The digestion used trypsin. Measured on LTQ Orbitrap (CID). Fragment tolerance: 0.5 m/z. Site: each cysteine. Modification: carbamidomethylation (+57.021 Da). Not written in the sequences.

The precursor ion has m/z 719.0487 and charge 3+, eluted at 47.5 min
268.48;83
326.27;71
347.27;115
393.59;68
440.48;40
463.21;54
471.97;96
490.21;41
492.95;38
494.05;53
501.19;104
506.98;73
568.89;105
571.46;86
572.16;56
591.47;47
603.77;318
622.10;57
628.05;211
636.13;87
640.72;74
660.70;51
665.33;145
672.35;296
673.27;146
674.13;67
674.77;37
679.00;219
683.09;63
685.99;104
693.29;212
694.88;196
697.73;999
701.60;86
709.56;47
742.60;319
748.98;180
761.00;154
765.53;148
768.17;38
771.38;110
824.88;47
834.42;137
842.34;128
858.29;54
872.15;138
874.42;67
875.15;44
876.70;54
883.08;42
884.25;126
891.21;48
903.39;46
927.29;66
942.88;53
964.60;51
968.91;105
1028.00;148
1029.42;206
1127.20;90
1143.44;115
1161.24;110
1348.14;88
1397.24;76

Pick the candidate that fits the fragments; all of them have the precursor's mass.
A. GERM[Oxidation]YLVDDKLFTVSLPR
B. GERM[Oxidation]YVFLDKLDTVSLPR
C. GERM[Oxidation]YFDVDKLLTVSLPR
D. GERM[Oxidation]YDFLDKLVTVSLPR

D. The matched b and y ions number 7 for A, 12 for B, 9 for C and 18 for D.

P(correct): 99%
Marked peaks:
672.35: y6
771.38: y7 +V
506.98: y9 2+ +KL
694.88: y12 2+ +FLD
463.21: y12 3+
490.21: b4
768.17: b6 +YD
1143.44: b9 +FLD
572.16: b9 2+
693.29: b11 2+ +KL
742.60: b12 2+ +V
842.34: b14 2+ +TV
942.88: b16 2+ +SL
636.13: b5-NH3 or b10 2+
673.27: y6 iso1